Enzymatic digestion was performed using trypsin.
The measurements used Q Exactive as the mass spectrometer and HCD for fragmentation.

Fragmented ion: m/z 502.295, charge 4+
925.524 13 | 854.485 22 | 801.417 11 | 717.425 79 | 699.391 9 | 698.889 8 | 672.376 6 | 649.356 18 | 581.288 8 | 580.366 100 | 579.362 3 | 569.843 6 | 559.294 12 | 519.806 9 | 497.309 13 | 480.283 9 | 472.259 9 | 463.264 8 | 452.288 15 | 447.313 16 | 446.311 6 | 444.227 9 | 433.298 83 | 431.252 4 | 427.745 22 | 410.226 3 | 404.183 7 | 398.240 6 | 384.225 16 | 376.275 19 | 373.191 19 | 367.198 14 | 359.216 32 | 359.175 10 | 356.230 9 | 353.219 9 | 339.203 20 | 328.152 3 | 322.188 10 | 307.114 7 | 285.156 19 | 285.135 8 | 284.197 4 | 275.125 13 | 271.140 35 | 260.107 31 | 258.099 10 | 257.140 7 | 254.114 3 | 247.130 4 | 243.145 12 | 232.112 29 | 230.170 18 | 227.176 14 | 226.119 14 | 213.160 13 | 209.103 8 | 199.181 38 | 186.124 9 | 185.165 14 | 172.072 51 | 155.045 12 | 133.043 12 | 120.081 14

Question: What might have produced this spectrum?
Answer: LLGNVLVC(cam)VLAHHFGK(tmt)
Confidence in the match: 99%

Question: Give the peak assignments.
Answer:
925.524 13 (y6) | 854.485 22 (y5) | 801.417 11 (unassigned) | 717.425 79 (y4) | 699.391 9 (y10++ iso1) | 698.889 8 (y10++) | 672.376 6 (unassigned) | 649.356 18 (y9++) | 581.288 8 (unassigned) | 580.366 100 (y3) | 579.362 3 (unassigned) | 569.843 6 (unassigned) | 559.294 12 (unassigned) | 519.806 9 (y7++) | 497.309 13 (b5) | 480.283 9 (b5-NH3) | 472.259 9 (VLVC(cam) internal) | 463.264 8 (y6++) | 452.288 15 (unassigned) | 447.313 16 (unassigned) | 446.311 6 (unassigned) | 444.227 9 (C(cam)VLA internal) | 433.298 83 (y2) | 431.252 4 (unassigned) | 427.745 22 (y5++) | 410.226 3 (unassigned) | 404.183 7 (unassigned) | 398.240 6 (b4) | 384.225 16 (LGNV internal) | 376.275 19 (y1) | 373.191 19 (LVC(cam) internal) | 367.198 14 (unassigned) | 359.216 32 (y4++) | 359.175 10 (VC(cam)V internal) | 356.230 9 (unassigned) | 353.219 9 (unassigned) | 339.203 20 (unassigned) | 328.152 3 (unassigned) | 322.188 10 (LAH internal) | 307.114 7 (unassigned) | 285.156 19 (LGN internal) | 285.135 8 (HF internal) | 284.197 4 (b3) | 275.125 13 (HH internal) | 271.140 35 (GNV internal) | 260.107 31 (VC(cam) internal) | 258.099 10 (unassigned) | 257.140 7 (HF-CO internal) | 254.114 3 (unassigned) | 247.130 4 (HH-CO internal) | 243.145 12 (unassigned) | 232.112 29 (VC(cam)-CO internal) | 230.170 18 (cleaved tag) | 227.176 14 (b2) | 226.119 14 (unassigned) | 213.160 13 (VL internal) | 209.103 8 (AH internal) | 199.181 38 (a2) | 186.124 9 (unassigned) | 185.165 14 (VL-CO internal) | 172.072 51 (GN internal) | 155.045 12 (unassigned) | 133.043 12 (immonium C(cam)) | 120.081 14 (immonium F)

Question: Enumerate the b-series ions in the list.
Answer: b2, b3, b4 and b5.

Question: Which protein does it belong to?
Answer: Hemoglobin subunit beta (HBB, P68871), residues 106 to 121.

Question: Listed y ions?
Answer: y1, y2, y3, y4, y5, y6, y7, y9 and y10.